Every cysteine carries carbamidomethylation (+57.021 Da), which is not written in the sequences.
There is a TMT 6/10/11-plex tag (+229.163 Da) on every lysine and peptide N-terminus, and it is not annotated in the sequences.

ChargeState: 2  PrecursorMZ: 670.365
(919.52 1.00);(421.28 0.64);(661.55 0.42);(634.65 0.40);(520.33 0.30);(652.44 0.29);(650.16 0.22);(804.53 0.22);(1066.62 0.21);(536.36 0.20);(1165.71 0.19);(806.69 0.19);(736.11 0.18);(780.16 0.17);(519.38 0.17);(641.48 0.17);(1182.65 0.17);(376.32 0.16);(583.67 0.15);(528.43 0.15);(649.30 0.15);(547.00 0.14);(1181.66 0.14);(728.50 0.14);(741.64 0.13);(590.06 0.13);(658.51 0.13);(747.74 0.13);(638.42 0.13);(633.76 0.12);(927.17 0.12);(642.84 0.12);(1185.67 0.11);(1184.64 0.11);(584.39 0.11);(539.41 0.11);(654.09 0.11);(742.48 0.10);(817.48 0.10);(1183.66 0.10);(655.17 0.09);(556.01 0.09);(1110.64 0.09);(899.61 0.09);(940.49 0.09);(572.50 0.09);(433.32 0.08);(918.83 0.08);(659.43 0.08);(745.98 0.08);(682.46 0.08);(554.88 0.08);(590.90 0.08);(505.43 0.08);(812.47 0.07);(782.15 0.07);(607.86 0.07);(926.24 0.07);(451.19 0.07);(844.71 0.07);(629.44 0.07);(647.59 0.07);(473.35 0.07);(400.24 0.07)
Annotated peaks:
y3+ +FVR: 421.28
y4+ +D: 536.36
y6+ +FE: 812.47
y7+ +Q: 940.49
b2+ +GI: 400.24
b3+ +Q: 528.43
b5+ +FE: 804.53
b6+ +D: 919.52
b7+ +F: 1066.62
b8+ +V: 1165.71
b4-NH3+: 658.51
precursor-H2O++: 661.55
Likeliest peptide: GIQFEDFVR
ID confidence: 99%
Chemical formula: C59[13C]4H95N14[15N]O17 | Theoretical neutral mass: 1338.7135 Da | Explained intensity: 34% | Bond coverage: 6 of 8 | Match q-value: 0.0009 | Precursor neutral mass: 1338.715 Da | Residues whose order the peaks leave open: G1-I2, F4-E5

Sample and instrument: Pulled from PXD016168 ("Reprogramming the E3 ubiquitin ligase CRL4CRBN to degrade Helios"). Sample species: Homo sapiens. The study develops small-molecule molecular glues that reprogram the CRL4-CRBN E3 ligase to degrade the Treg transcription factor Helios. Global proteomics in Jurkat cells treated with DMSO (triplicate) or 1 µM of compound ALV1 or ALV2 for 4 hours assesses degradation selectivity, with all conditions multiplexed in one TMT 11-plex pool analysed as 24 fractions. Sample conditions: run type: fraction series; strain: Jurkat; material: cells; health: T-cell acute lymphoblastic leukemia cell line; time: 4 hours; tmt channels: vehicle (DMSO) x3, ALV1 1 µM, ALV2 1 µM; fraction: 13. The protease used was trypsin. Instrument: Orbitrap Fusion Lumos (fragmentation by CID). Fragment tolerance: 0.5 m/z.